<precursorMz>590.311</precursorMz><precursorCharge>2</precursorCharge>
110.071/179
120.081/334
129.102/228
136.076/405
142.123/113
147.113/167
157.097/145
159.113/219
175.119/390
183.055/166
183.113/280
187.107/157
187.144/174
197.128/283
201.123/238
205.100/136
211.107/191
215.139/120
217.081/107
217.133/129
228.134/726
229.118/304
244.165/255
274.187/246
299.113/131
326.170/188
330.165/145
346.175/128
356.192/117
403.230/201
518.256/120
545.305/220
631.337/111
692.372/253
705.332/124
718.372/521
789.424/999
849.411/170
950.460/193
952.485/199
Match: LNYPFTAPTR
Match probability: 99%
PTMs: none | Elemental formula: C55H82N14O15 | Theoretical neutral mass: 1178.6084 Da | Bonds covered: 5 of 9 | Measured neutral mass: 1178.607 Da
Fragment ions:
mz,ion
789.424,y7
228.134,b2
136.076,imm(Y)
175.119,y1
120.081,imm(F)
692.372,y6
545.305,y5
952.485,y8
211.107,b2-NH3
346.175,internal PFT
356.192,y3-NH3

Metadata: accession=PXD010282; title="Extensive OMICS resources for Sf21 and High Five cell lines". The study covers Spodoptera frugiperda and Trichoplusia ni. Recorded for this sample: strain: Sf21; material: cells; extract: tryptic peptides, high pH reversed-phase prefractionated; method: MaxQuant Andromeda peak list, HCD FTMS. Protease for the digest: trypsin. Fragment peaks have been charge-reduced to 1+ wherever their charge could be determined.